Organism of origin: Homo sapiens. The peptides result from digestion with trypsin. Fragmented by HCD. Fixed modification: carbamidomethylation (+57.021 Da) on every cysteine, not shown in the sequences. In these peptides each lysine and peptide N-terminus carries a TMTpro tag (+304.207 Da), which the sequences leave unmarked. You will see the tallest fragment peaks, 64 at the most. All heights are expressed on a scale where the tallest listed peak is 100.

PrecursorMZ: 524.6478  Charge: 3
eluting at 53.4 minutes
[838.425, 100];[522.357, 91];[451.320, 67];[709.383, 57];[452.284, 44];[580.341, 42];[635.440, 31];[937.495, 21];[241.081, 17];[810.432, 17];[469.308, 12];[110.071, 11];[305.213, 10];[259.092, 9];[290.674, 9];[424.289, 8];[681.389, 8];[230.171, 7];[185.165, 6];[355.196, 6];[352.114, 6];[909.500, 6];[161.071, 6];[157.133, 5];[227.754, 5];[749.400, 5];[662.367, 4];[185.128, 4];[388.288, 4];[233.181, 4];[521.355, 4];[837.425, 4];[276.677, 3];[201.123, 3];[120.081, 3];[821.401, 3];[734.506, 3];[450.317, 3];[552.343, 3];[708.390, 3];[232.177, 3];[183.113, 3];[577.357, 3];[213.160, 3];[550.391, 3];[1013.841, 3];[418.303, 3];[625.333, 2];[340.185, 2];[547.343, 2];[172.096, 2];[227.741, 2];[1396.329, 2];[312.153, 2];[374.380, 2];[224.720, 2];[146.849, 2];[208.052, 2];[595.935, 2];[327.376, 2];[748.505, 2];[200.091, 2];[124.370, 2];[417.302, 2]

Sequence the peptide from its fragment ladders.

Precursor: m/z 524.6478; charge: 3+; neutral mass: 1570.922 Da.

The y series goes from the C-terminus, and its starting value is water plus a proton (19.018):
y1 451.320: +432.302 = K(+304.21)
y2 522.357: +71.037 = A
y3 635.440: +113.083 = L/I
y4 734.506: +99.066 = V
The last y ion falls 837.42 short of MH+, which corresponds to a gap that this step does not resolve

b fragments, read from the N-terminus, starting with one proton (1.007):
b1 452.284: +451.277 = F with the terminal +304.21
b2 580.341: +128.057 = Q
b3 709.383: +129.042 = E
b4 838.425: +129.042 = E
b5 937.495: +99.070 = V
Difference between MH+ less water and the last b ion: 616.42 = a gap that this step does not resolve

The match is the peptide FQEEVLAK. Its calculated mass is 1570.922 Da. Note that the steps do not separate L from I.

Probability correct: 99%
Peak assignments: 120.081 = immonium F; 157.133 = internal LA-CO; 185.128 = internal LA; 185.165 = internal VL-CO; 213.160 = internal VL; 241.081 = internal EE-H2O; 259.092 = internal EE; 305.213 = intact tag; 424.289 = a1; 451.320 = y1; 452.284 = b1; 522.357 = y2; 552.343 = a2; 580.341 = b2; 635.440 = y3; 681.389 = a3; 709.383 = b3; 734.506 = y4; 810.432 = a4; 821.401 = b4-NH3; 838.425 = b4; 909.500 = a5; 937.495 = b5